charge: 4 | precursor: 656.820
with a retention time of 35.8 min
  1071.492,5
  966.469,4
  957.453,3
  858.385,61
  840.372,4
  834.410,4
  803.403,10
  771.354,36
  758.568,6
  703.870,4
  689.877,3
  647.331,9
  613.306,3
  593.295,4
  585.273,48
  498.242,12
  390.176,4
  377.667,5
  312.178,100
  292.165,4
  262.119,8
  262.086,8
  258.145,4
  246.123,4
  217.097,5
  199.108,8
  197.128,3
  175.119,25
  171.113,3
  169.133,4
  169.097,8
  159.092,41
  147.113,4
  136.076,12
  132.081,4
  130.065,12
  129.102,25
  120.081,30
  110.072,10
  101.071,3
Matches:
  FNQKGEVYKAQIM(ox)NVSWSADHR, probability 99%
PTMs: oxidation on M13; Formula: C115H174N34O35S; Intensity explained: 82%; Backbone bonds with an ion: 14 of 21; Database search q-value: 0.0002; Source protein: Lipoamide acyltransferase component of branched-chain alpha-keto acid dehydrogenase complex, mitochondrial (DBT, P11182); Location: 432-453; Taxon: Homo sapiens; Measured neutral mass: 2623.251 Da
Identified fragments:
immonium Q 101.071
immonium H 110.072
immonium F 120.081
immonium Y 136.076
immonium W 159.092
y1 175.119
int M(ox)N 262.086
b2 262.119
int YK 292.165
y2 312.178
y6-NH3(2+) 377.667
b3 390.176
y4 498.242
y5 585.273
b11(2+) 647.331
b12(2+) 703.870
y6 771.354
b7 803.403
b14(2+) 834.410
y7-H2O 840.372
y7 858.385
y8 957.453
b8 966.469
y9 1071.492

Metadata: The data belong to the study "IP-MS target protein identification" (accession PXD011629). Experimental condition: material: SDS-PAGE gel band of immunoprecipitate; treatment: immunoprecipitation with monoclonal antibody; extract: antibody pull-down, in-gel digest. Digestion of the proteins employed trypsin. Fragmentation used: HCD.